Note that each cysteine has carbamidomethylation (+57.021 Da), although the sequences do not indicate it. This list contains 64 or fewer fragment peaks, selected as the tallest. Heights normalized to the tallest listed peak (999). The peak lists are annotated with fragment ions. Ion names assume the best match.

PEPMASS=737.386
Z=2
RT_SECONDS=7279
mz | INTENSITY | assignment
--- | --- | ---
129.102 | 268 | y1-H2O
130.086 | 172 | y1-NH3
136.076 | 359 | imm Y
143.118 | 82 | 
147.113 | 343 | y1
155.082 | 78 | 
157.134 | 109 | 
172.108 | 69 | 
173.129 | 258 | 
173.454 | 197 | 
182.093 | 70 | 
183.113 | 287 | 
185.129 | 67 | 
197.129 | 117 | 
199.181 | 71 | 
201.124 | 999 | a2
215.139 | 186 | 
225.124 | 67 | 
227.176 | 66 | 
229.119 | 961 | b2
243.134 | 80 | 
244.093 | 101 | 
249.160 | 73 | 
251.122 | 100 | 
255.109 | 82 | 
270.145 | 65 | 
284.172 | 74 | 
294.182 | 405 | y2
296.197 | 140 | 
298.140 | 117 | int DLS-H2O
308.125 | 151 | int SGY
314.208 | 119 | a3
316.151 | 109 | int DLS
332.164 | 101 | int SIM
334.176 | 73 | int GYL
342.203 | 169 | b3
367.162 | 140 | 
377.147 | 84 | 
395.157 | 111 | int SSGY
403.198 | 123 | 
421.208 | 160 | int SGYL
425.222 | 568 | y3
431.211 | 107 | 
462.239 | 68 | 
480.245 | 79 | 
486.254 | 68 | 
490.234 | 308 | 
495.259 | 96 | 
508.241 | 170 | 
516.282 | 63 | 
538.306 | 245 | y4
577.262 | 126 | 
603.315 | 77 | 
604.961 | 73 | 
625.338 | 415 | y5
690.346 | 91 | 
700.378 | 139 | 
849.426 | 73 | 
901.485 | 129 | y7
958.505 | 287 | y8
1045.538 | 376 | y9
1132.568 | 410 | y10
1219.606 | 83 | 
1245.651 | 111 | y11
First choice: LDLSSGYLSIMFK (confident, 99%)
Modifications: none; Monoisotopic mass: 1472.7585 Da; Matched intensity: 62%; Backbone bonds with an ion: 10 of 12; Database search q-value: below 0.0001

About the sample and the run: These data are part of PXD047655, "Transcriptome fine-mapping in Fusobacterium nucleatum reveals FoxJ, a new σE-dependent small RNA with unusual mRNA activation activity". This sample is of Fusobacterium nucleatum subsp. nucleatum ATCC 23726 origin. The digesting enzyme was trypsin. Acquisition details: instrument Orbitrap Fusion, fragmentation HCD.